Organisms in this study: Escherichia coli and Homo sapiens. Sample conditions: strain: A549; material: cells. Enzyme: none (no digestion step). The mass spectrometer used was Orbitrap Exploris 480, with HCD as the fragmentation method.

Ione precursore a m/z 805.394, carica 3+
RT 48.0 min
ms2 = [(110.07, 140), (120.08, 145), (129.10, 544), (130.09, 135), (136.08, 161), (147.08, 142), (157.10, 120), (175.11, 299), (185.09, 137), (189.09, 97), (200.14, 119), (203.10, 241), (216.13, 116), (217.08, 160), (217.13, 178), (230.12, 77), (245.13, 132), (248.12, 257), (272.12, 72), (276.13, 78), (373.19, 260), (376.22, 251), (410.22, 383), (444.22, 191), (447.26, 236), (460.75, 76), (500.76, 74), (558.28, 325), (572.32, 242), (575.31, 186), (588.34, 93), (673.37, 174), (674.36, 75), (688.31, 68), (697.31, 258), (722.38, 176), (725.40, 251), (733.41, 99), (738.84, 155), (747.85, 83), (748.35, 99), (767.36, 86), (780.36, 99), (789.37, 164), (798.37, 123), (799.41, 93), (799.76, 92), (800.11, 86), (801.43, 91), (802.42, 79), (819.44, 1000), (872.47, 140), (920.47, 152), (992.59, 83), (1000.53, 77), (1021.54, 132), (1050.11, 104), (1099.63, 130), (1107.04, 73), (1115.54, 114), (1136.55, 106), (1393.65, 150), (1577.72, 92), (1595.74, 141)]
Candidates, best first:
1) TTSKGIHFQDYDTTPFQAKTQ 0.99
Modifications: none
Calculated monoisotopic mass: 2413.1550 Da
Share of listed intensity explained: 83%
Cleavages seen: 16 of 20
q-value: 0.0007
Source protein: 15-hydroxyprostaglandin dehydrogenase [NAD(+)] (HPGD, P15428)
Precursor neutral mass: 2413.160 Da
Matched peaks:
Imm-H: 110.07
Imm-F: 120.08
Imm-Y: 136.08
y1: 147.08
a2: 175.11
b2-H2O: 185.09
internal-TS: 189.09
internal-AK: 200.14
b2: 203.10
internal-SK: 216.13
internal-DT: 217.08
internal-PF-CO: 217.13
y2-H2O: 230.12
internal-PF: 245.13
y2: 248.12
b3-H2O: 272.12
internal-FQ: 276.13
internal-PFQ: 373.19
y3: 376.22
y7²⁺: 410.22
internal-PFQA: 444.22
y4: 447.26
y8²⁺: 460.75
b9²⁺: 500.76
b10²⁺: 558.28
internal-PFQAK: 572.32
y5: 575.31
b6: 588.34
internal-PFQAKT: 673.37
b12-H2O²⁺: 688.31
b12²⁺: 697.31
y6: 722.38
b7: 725.40
b13-H2O²⁺: 738.84
b13²⁺: 747.85
b13²⁺ M+1: 748.35
b14-H2O²⁺: 789.37
b14²⁺: 798.37
y7-H2O: 801.43
y7-NH3: 802.42
y7: 819.44
b8: 872.47
y8: 920.47
b9: 1000.53
y9: 1021.54
b10: 1115.54
y10: 1136.55
b12: 1393.65
b14-H2O: 1577.72
b14: 1595.74